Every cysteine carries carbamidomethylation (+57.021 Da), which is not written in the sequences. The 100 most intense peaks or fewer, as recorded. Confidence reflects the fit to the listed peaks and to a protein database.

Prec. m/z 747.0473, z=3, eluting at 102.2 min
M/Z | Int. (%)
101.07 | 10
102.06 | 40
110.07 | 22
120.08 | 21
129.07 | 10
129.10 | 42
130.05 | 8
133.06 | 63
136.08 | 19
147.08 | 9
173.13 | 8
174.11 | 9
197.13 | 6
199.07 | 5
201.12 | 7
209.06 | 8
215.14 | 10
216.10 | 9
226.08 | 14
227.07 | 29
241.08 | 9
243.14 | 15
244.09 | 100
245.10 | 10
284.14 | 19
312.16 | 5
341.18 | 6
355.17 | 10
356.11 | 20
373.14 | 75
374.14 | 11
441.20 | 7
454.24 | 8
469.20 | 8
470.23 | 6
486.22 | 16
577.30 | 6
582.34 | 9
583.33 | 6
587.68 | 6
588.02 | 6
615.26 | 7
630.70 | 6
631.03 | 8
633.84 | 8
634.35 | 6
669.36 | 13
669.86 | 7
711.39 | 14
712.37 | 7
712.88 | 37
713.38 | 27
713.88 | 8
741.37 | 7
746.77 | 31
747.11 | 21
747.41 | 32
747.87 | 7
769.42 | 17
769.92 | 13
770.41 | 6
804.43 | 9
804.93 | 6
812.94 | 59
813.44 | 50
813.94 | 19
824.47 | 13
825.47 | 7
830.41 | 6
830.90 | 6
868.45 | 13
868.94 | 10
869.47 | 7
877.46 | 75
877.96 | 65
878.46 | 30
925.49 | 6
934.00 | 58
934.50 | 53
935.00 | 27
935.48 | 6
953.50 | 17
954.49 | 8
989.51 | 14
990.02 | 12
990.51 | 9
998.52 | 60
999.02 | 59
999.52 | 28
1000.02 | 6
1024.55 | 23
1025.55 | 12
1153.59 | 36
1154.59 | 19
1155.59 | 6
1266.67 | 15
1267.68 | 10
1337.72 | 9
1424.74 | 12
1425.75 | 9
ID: DQELESLSAIEAELEKVAHQ, probability 0.99
Mods: none | Formula: C95H155N25O37 | Calculated mass: 2238.1016 Da | Explained intensity: 80% | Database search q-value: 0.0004 | Protein: Chromogranin-A (CHGA, P10645) | Residues: 431-450 | Protein's organism: Homo sapiens | Observed mass: 2238.120 Da | Residues whose order the peaks leave open: D1-Q2
Peak identities:
b2 244.09
y16^2+ 877.46
b3 373.14
y16^2+ isotope 877.96
y18^2+ 998.52
y15^2+ 812.94
y18^2+ isotope 999.02
y17^2+ 934.00
y17^2+ isotope 934.50
y15^2+ isotope 813.44
immonium E 102.06
y13^2+ 712.88
y10 1153.59
y16^2+ 2nd isotope 878.46
b2-NH3 227.07
y18^2+ 2nd isotope 999.52
y13^2+ isotope 713.38
y17^2+ 2nd isotope 935.00
y9 1024.55
immonium H 110.07
b3-NH3 356.11
y15^2+ 2nd isotope 813.94
y2 284.14
y10 isotope 1154.59
y14^2+ 769.42
y8 953.50
b4 486.22
y11 1266.67
int(EL) 243.14
b2-H2O 226.08
y18-H2O^2+ 989.51
y6 711.39
y7 824.47
y16-H2O^2+ 868.45
y12^2+ 669.36
y14^2+ isotope 769.92
y13 1424.74
y9 isotope 1025.55
y18-H2O^2+ isotope 990.02
b3 isotope 374.14
y1-H2O 129.07
y16-H2O^2+ isotope 868.94
int(EL-CO) 215.14
y3 355.17
b2 isotope 245.10
immonium Q 101.07
y11 isotope 1267.68
y1 147.08
y18-H2O^2+ 2nd isotope 990.51
y5 582.34
y12 1337.72
y13 isotope 1425.75
y15-NH3^2+ 804.43
a2 216.10
y13^2+ 2nd isotope 713.88
y11^2+ 633.84
y4 454.24
y1-NH3 130.05
b4-NH3 469.20
int(SL-CO) 173.13
y7 isotope 825.47
b5 615.26
int(SL) 201.12
p-NH3^3+ 741.37
y12^2+ isotope 669.86
y10 2nd isotope 1155.59
y10^2+ 577.30
y15-NH3^2+ isotope 804.93
y17-NH3^2+ 925.49
y14^2+ 2nd isotope 770.41
y11^2+ isotope 634.35
y18^2+ 3rd isotope 1000.02

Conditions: Species sampled: Homo sapiens. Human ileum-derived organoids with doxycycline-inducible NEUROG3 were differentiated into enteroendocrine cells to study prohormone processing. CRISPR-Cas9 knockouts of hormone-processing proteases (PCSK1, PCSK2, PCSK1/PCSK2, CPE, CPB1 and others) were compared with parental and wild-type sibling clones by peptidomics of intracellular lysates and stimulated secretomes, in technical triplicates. Enzyme field: none; sample not digested. MS used: Orbitrap Exploris 480.